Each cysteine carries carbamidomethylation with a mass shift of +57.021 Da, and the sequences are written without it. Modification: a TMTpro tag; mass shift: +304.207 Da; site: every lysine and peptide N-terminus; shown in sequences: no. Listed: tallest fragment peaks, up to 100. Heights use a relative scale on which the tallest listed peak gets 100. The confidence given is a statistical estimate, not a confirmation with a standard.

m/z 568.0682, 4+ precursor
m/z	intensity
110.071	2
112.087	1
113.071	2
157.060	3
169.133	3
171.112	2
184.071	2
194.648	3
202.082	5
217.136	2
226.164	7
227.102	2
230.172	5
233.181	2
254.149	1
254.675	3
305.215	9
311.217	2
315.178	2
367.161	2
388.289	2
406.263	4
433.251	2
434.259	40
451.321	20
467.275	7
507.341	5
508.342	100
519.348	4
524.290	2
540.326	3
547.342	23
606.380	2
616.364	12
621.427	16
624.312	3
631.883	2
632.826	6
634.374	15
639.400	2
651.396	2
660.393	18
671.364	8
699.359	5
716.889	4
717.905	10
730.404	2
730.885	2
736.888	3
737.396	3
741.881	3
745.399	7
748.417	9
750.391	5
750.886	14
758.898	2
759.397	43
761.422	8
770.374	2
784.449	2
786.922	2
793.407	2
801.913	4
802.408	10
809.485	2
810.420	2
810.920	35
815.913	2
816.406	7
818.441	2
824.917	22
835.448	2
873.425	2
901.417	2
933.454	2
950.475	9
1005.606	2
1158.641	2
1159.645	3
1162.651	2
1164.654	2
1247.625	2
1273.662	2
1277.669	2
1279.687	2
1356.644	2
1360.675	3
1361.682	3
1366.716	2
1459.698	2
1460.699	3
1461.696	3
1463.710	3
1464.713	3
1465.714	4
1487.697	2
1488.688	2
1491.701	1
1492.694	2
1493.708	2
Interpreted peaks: 112.087 = R-17 immonium, 171.112 = internal LG, 184.071 = internal SN-18, 202.082 = internal SN, 226.164 = y1^2, 254.149 = internal PVG, 254.675 = y2^2, 305.215 = whole tag, 311.217 = y3^2, 315.178 = internal GTR, 406.263 = a1, 434.259 = b1, 451.321 = y1, 508.342 = y2, 519.348 = a2, 547.342 = b2, 606.380 = a3, 616.364 = b3-18, 621.427 = y3, 624.312 = b9-17^2, 631.883 = y9^2, 632.826 = b9^2, 634.374 = b3, 651.396 = y10-18^2, 660.393 = y10^2, 717.905 = y11^2, 730.404 = b4-18, 730.885 = b11^2, 748.417 = b4, 750.391 = b12-18^2, 750.886 = b12-17^2, 759.397 = b12^2, 761.422 = y12^2, 809.485 = y5, 815.913 = b13-18^2, 816.406 = b13-17^2, 818.441 = y13^2, 824.917 = b13^2, 835.448 = b5, 933.454 = b6-17, 950.475 = b6, 1005.606 = y7, 1247.625 = b9-17
Match: EISNSDGTRPVGMLGK (confidence 99%)
PTMs: only the fixed ones
Elemental formula: C84[13C]14H167N23[15N]4O31S
Theoretical neutral mass: 2268.2393 Da
Explained intensity: 69%
Protein's organism: Homo sapiens
Observed mass: 2268.244 Da

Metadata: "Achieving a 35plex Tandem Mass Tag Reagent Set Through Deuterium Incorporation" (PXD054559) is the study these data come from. The sample analysed here came from Homo sapiens. Conditions of this sample: material: cells. Digestion: trypsin. Fragmentation by HCD.